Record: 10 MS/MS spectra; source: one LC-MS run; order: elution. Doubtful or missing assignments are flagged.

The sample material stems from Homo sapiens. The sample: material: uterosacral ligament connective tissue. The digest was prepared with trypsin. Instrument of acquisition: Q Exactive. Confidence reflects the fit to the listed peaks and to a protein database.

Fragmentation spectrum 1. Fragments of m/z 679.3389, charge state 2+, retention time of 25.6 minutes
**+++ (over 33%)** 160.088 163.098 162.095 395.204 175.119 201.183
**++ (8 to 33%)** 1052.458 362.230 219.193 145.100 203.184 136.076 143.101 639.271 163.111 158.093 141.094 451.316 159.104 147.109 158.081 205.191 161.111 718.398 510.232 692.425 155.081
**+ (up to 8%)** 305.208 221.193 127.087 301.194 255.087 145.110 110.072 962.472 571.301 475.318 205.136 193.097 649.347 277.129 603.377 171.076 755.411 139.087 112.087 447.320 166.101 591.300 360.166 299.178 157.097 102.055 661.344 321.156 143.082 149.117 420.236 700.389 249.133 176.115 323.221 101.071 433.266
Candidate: [iTRAQ8plex]-GLQDEDGYR picked at isotope +1
Est. probability: 0.99
Next best: none found
Modified residues: an iTRAQ 8-plex tag on the N-terminus | Observed mass: 1356.663 Da (M+1 peak)
Peaks accounted for: y_3 = 395.204 | y_1 = 175.119 | b_1 = 362.230 | imm Y = 136.076 | y_5 = 639.271 | y_1-NH3 = 158.093 | b_4 = 718.398 | y_4 = 510.232 | b_6 = 962.472 | b_2 = 475.318 | b_3 = 603.377 | imm R-NH3 = 112.087 | a_2 = 447.320 | imm E = 102.055 | y_2-NH3 = 321.156 | b_4-H2O = 700.389 | imm Q = 101.071

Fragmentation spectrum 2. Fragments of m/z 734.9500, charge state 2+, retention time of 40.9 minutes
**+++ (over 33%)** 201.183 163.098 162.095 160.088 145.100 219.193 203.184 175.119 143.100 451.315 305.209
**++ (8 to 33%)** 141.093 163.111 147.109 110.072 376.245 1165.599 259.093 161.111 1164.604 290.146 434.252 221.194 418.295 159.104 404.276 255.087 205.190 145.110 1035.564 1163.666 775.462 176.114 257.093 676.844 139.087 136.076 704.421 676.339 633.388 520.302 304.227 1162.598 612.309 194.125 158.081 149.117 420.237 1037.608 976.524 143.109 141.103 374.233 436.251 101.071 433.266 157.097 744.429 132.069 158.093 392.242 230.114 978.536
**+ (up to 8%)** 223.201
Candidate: [iTRAQ8plex]-AGSLAALEK[iTRAQ8plex] picked at isotope +1
Est. probability: 0.85
Next best: none found
Modified residues: an iTRAQ 8-plex tag on the N-terminus and an iTRAQ 8-plex tag on K9 | Protein's organism: Homo sapiens | Observed mass: 1467.885 Da (M+1 peak)
Peaks accounted for: y_1 = 451.315 | cleaved tag = 305.209 | b_1 = 376.245 | b_6 = 775.462 | b_5 = 704.421 | b_4 = 633.388 | b_3 = 520.302 | y_4-NH3++ = 374.233 | b_2 = 433.266

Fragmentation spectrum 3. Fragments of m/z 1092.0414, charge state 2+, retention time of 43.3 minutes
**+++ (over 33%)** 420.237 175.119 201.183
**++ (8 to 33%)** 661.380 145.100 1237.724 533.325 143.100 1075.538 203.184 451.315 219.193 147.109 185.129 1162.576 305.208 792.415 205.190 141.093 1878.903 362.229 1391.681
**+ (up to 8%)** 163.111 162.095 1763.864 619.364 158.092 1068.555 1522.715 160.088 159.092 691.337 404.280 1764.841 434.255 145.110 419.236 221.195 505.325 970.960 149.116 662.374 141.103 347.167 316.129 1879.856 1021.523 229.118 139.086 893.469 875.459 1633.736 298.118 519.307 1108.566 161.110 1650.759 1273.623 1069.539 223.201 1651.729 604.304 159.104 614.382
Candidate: [iTRAQ8plex]-DIQMTQSPSSLSASVGDR
Est. probability: 0.99
Next best: none found
Modified residues: an iTRAQ 8-plex tag on the N-terminus | Observed mass: 2182.068 Da
Peaks accounted for: b_1 = 420.237 | y_1 = 175.119 | b_3 = 661.380 | b_2 = 533.325 | y_11 = 1075.538 | y_12 = 1162.576 | b_4 = 792.415 | y_14 = 1391.681 | y_17 = 1763.864 | y_1-NH3 = 158.092 | y_15 = 1522.715 | y_7 = 691.337 | a_2 = 505.325 | y_3 = 347.167 | b_6 = 1021.523 | b_5 = 893.469 | b_5-H2O = 875.459 | y_16-NH3 = 1633.736 | b_7 = 1108.566 | y_16 = 1650.759 | y_13-NH3 = 1273.623 | y_6 = 604.304

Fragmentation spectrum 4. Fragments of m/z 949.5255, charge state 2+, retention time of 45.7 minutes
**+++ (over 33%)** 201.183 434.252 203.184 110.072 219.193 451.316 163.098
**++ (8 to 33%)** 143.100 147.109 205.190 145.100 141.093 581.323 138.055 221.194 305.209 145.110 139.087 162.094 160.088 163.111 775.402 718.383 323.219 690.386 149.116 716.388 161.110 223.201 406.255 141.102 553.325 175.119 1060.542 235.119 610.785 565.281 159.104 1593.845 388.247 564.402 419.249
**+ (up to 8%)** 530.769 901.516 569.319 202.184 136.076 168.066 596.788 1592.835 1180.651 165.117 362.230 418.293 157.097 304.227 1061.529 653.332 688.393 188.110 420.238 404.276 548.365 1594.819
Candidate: [iTRAQ8plex]-EFHGLGDC[Carbamidomethyl]IIK[iTRAQ8plex] picked at isotope +1
Est. probability: 0.99
Next best: none found
Modified residues: an iTRAQ 8-plex tag on the N-terminus, carbamidomethylation on C8 and an iTRAQ 8-plex tag on K11 | Protein's organism: Homo sapiens | Observed mass: 1897.036 Da (M+1 peak)
Peaks accounted for: b_1 = 434.252 | imm H = 110.072 | y_1 = 451.316 | b_2 = 581.323 | b_4 = 775.402 | b_3 = 718.383 | a_3 = 690.386 | a_1 = 406.255 | a_2 = 553.325 | b_7 = 1060.542 | b_8++ = 610.785 | y_2 = 564.402 | b_7++ = 530.769

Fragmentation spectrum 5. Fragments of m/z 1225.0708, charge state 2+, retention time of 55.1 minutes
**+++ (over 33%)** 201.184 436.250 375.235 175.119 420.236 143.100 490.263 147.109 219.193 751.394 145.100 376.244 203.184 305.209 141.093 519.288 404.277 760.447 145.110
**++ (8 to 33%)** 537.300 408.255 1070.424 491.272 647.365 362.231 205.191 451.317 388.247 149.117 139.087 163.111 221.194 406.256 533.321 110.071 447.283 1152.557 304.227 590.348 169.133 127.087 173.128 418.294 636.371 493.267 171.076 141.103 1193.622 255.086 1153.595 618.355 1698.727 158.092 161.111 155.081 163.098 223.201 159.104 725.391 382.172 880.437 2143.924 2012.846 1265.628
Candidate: [iTRAQ8plex]-MTVDESGQLISC[Carbamidomethyl]SMDDTVR picked at isotope +1
Est. probability: 0.99
Next best: none found
Modified residues: an iTRAQ 8-plex tag on the N-terminus and carbamidomethylation on C12 | Protein's organism: Homo sapiens | Observed mass: 2448.127 Da (M+1 peak)
Peaks accounted for: b_1 = 436.250 | y_3 = 375.235 | y_1 = 175.119 | y_4 = 490.263 | b_4 = 751.394 | b_2-H2O = 519.288 | b_2 = 537.300 | a_1 = 408.255 | y_9 = 1070.424 | b_8 = 1152.557 | b_3 = 636.371 | b_3-H2O = 618.355 | y_1-NH3 = 158.092 | b_5 = 880.437 | b_9 = 1265.628

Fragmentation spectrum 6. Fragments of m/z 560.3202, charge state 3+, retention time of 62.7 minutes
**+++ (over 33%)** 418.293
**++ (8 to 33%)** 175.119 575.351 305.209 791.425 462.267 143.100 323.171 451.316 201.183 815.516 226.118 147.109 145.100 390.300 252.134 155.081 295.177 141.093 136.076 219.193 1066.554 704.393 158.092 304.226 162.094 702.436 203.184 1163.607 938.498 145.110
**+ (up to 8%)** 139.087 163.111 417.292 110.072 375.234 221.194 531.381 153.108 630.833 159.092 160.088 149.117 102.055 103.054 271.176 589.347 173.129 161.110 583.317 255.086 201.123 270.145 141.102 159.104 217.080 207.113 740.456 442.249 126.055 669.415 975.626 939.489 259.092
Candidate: [iTRAQ8plex]-IPPGAFSELSSLR picked at isotope +1
Est. probability: 0.99
Next best: none found
Modified residues: an iTRAQ 8-plex tag on the N-terminus | Protein's organism: Homo sapiens | Observed mass: 1677.939 Da (M+1 peak)
Peaks accounted for: b_1 = 418.293 | y_1 = 175.119 | y_5 = 575.351 | y_7 = 791.425 | y_4 = 462.267 | int. PPGA = 323.171 | int. PGA = 226.118 | a_1 = 390.300 | int. PPG = 252.134 | y_10 = 1066.554 | y_6 = 704.393 | y_1-NH3 = 158.092 | y_11 = 1163.607 | y_8 = 938.498 | y_3 = 375.234 | y_12++ = 630.833 | imm E = 102.055 | y_2-NH3 = 271.176 | b_5 = 740.456 | b_4 = 669.415

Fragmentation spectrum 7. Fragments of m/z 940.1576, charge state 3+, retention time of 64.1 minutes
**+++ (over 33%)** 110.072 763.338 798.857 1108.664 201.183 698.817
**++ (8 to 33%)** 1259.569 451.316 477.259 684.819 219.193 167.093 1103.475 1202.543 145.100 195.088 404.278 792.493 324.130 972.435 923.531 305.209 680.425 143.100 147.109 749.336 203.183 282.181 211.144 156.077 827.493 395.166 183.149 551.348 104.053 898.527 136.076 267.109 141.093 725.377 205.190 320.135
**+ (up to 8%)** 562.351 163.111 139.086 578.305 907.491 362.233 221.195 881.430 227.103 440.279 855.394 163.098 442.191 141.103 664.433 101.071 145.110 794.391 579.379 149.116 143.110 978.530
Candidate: [iTRAQ8plex]-GDTFSC[Carbamidomethyl]MVGHEALPLAFTQK[iTRAQ8plex] picked at isotope +1
Est. probability: 0.99
Next best: none found
Modified residues: an iTRAQ 8-plex tag on the N-terminus, carbamidomethylation on C6 and an iTRAQ 8-plex tag on K20 | Protein's organism: Homo sapiens | Observed mass: 2817.451 Da (M+1 peak)
Peaks accounted for: imm H = 110.072 | b_11++ = 763.338 | b_12++ = 798.857 | y_7 = 1108.664 | b_10++ = 698.817 | b_9 = 1259.569 | y_1 = 451.316 | b_2 = 477.259 | int. GH-CO = 167.093 | b_7 = 1103.475 | b_8 = 1202.543 | int. GH = 195.088 | int. GHE = 324.130 | b_6 = 972.435 | y_3 = 680.425 | int. ALP = 282.181 | int. LP = 211.144 | y_4 = 827.493 | int. GHEA = 395.166 | int. LP-CO = 183.149 | imm M = 104.053 | y_5 = 898.527 | int. HE = 267.109 | b_4 = 725.377 | y_2-NH3 = 562.351 | b_3 = 578.305 | b_1 = 362.233 | b_13++ = 855.394 | imm Q = 101.071 | b_5-H2O = 794.391 | y_2 = 579.379

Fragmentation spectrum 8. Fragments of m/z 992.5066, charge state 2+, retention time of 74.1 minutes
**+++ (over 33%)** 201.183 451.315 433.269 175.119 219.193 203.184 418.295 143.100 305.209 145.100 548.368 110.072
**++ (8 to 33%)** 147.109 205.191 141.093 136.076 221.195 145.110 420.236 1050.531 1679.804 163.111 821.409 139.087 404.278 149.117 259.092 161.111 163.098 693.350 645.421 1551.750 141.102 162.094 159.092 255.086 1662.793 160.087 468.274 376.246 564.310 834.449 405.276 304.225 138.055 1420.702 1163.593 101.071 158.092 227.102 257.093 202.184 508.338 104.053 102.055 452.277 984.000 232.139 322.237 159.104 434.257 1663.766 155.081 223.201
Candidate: [iTRAQ8plex]-QMEQISQ[Deamidated]FLQAAER
Est. probability: 0.90
Next best: [iTRAQ8plex]-QMEQISQFLQ[Deamidated]AAER, 0.05
Modified residues: an iTRAQ 8-plex tag on the N-terminus and deamidation on Q7 | Protein's organism: Homo sapiens | Observed mass: 1982.999 Da
Peaks accounted for for the leading candidate: b_1 = 433.269 | y_1 = 175.119 | y_9 = 1050.531 | b_4 = 821.409 | b_3 = 693.350 | y_13 = 1551.750 | b_2 = 564.310 | y_7 = 834.449 | a_1 = 405.276 | y_12 = 1420.702 | y_10 = 1163.593 | imm Q = 101.071 | y_1-NH3 = 158.092 | imm M = 104.053 | imm E = 102.055 | precursor-NH3++ = 984.000

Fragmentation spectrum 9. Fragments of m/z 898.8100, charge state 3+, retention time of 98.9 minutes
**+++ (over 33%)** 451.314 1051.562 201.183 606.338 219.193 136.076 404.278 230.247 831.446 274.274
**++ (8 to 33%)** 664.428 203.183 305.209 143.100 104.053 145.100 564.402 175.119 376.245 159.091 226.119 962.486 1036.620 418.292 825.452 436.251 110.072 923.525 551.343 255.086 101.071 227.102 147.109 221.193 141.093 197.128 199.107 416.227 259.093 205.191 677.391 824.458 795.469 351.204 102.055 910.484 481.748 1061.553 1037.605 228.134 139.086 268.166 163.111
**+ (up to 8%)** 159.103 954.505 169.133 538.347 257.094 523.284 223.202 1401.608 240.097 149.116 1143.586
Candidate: [iTRAQ8plex]-ATEPQMVLFN[Deamidated]LYDDWLK[iTRAQ8plex] picked at isotope +2
Est. probability: 0.80
Next best: [iTRAQ8plex]-ATEPQMVLFNLYDDWLK[iTRAQ8plex] picked at isotope +3, 0.10
Protein's organism: Homo sapiens | Observed mass: 2693.408 Da (M+2 peak)
Peaks accounted for for the leading candidate: y_1 = 451.314 | b_3 = 606.338 | imm Y = 136.076 | b_5 = 831.446 | cleaved tag = 305.209 | imm M = 104.053 | y_2 = 564.402 | b_1 = 376.245 | imm W = 159.091 | b_6 = 962.486 | imm Q = 101.071 | imm E = 102.055 | b_7 = 1061.553 | y_6 = 1143.586

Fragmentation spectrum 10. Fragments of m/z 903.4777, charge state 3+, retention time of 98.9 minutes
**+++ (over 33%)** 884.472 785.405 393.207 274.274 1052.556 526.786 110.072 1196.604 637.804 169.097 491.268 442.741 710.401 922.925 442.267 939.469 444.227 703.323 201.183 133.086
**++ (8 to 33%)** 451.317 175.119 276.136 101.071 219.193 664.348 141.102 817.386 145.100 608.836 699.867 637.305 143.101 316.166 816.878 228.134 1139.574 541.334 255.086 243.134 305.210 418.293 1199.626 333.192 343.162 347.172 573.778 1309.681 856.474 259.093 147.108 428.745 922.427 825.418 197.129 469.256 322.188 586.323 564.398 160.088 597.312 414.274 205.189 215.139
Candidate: [iTRAQ8plex]-HVEDVPAFQALGSLNDLQFFR picked at isotope +1
Est. probability: 0.99
Next best: none found
Modified residues: an iTRAQ 8-plex tag on the N-terminus | Protein's organism: Homo sapiens | Observed mass: 2707.411 Da (M+1 peak)
Peaks accounted for: b_5 = 884.472 | b_4 = 785.405 | b_4++ = 393.207 | b_7 = 1052.556 | b_7++ = 526.786 | imm H = 110.072 | y_10 = 1196.604 | int. PA = 169.097 | b_6++ = 491.268 | b_5++ = 442.741 | y_5 = 710.401 | b_1 = 442.267 | y_7 = 939.469 | y_1 = 175.119 | int. FQ = 276.136 | imm Q = 101.071 | b_9++ = 664.348 | int. PA-CO = 141.102 | b_10++ = 699.867 | int. PAF = 316.166 | int. LN = 228.134 | y_9 = 1139.574 | b_2 = 541.334 | cleaved tag = 305.210 | b_8 = 1199.626 | int. LND = 343.162 | int. AFQ = 347.172 | y_11 = 1309.681 | a_5 = 856.474 | y_7-NH3 = 922.427 | y_6 = 825.418 | int. VP = 197.129 | y_3 = 469.256 | y_2 = 322.188 | y_4 = 597.312 | a_1 = 414.274